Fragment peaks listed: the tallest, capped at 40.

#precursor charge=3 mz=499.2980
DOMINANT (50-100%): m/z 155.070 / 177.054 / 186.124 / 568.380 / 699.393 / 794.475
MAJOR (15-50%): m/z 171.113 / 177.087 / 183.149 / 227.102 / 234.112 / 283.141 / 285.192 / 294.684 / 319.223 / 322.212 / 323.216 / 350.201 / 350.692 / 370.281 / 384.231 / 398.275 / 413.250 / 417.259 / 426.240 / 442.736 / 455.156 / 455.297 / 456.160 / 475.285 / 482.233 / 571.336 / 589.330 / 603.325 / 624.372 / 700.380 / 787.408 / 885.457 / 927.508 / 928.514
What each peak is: 171.113 = b2 | 177.087 = y2 | 285.192 = internal-VGK | 398.275 = internal-GKVI | 413.250 = internal-LNGK | 455.297 = b5 | 475.285 = y5 | 568.380 = b6 | 589.330 = y6 | 794.475 = b8 | 928.514 = y9
Ranking:
* AVGKVIPELNGKLTG [99%]
Chemical formula: C67H118N18O20
Calculated mass: 1494.8770 Da
Bonds covered: 7 of 14
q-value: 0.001
Protein: Glyceraldehyde-3-phosphate dehydrogenase (GAPDH, P04406)
Taxon: Homo sapiens
Residues whose order the peaks leave open: A1-V2, G3-V5, P7-E8, G11-L13, T14-G15

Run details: Source species: Homo sapiens. Experimental condition: strain: LP-1; material: cell line MHC class I immunopeptides; extract: 35% acetonitrile C18 elution. There was no protease digestion in this experiment. Spectra were acquired by HCD fragmentation; the instrument was Q Exactive.